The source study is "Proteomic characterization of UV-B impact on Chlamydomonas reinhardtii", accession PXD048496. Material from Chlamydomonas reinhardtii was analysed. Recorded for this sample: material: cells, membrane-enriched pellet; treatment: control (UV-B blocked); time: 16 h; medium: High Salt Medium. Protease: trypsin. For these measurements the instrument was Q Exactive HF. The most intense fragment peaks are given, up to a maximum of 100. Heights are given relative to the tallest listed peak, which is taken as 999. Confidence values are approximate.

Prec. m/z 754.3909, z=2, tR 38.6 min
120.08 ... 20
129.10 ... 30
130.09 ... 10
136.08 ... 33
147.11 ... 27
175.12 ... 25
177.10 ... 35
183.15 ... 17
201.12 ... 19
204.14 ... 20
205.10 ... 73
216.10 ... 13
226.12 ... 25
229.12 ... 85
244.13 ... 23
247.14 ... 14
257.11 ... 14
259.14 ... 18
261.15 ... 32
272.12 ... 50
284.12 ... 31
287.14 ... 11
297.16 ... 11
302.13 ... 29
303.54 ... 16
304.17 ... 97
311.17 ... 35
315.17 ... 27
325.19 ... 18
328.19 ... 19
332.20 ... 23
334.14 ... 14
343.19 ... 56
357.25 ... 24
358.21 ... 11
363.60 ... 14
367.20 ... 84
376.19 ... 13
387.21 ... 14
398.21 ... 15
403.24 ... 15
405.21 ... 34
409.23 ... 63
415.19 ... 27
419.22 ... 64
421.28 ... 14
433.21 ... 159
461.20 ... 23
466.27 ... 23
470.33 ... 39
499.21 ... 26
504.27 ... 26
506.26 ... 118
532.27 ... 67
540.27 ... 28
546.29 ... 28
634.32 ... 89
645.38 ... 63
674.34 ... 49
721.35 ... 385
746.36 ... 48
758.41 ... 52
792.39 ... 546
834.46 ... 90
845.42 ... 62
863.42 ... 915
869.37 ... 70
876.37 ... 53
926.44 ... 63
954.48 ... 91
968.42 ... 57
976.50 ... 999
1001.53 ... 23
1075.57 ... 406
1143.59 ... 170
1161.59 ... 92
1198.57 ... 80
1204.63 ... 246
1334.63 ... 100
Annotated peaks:
147.11 → y1 +K
261.15 → y2 +N
332.20 → y3 +A
419.22 → y4 +S
506.26 → y5 +S
634.32 → y6 +Q
721.35 → y7 +S
792.39 → y8 +A
863.42 → y9 +A
976.50 → y10 +L
1075.57 → y11 +V
1204.63 → y12 +E
205.10 → b2 +GF
304.17 → b3 +V
433.21 → b4 +E
532.27 → b5 +V
129.10 → y1-H2O
130.09 → y1-NH3
244.13 → y2-NH3
315.17 → y3-NH3
845.42 → y9-H2O
415.19 → b4-H2O
177.10 → a2
405.21 → a4
201.12 → VE-CO internal
216.10 → SQ internal
229.12 → VE internal
247.14 → FV internal
287.14 → ASQ internal
328.19 → VEV internal
120.08 → imm F
Top hit: GFVEVLAASQSSANK, confident, 99%
Modified residues: none; Chemical formula: C65H106N18O23; Intensity explained: 70%; Bond coverage: 13 of 14; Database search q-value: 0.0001; Protein's organism: Chlamydomonas reinhardtii; Observed mass: 1506.767 Da; Order not shown by the fragments: G1-F2